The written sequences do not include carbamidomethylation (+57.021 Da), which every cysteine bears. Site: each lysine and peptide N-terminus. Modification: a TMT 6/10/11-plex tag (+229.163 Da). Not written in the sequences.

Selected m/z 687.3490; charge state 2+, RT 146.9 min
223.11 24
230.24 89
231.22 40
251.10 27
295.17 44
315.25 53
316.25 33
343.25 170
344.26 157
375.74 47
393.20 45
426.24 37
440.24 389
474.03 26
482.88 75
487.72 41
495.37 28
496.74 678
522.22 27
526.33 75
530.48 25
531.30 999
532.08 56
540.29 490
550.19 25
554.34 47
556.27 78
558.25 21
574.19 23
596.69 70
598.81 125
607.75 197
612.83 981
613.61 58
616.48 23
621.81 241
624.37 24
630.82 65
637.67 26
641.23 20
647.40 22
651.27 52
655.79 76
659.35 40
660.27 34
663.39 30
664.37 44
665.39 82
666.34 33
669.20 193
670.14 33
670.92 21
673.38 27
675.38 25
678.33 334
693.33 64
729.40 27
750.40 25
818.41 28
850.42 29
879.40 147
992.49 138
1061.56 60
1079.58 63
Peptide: YYHGELSYL
Reliability: very strong
Modified residues: only the fixed ones
Elemental formula: C63[13C]4H93N12[15N]O18
Bonds covered: 8 of 8
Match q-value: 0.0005
Organism: Rattus norvegicus
Termini: one end was not made by the enzyme
Ions assigned:
mz,ion
612.83,b8-H2O++
496.74,b6++
540.29,b7++
440.24,b5++
678.33,precursor-H2O++
621.81,b8++
879.40,b5
992.49,b6
665.39,a3
556.27,b2
693.33,b3
1079.58,b7
1061.56,b7-H2O
393.20,b1
295.17,y2
663.39,y6-H2O
818.41,y7
495.37,y4
750.40,b4
675.38,b3-H2O
624.37,y5

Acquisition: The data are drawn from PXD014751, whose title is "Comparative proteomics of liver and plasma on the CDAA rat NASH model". The sample was taken from Rattus norvegicus. The sample: strain: Han Wistar (RjHan:WI); time: 12 weeks on diet; diet: CDAA and CSAA animals mixed in one TMT plex. Digestion protease: trypsin. The spectra come from Orbitrap Fusion Lumos, and fragmentation was by CID. Low-resolution MS/MS; allow 0.5 m/z on fragment masses.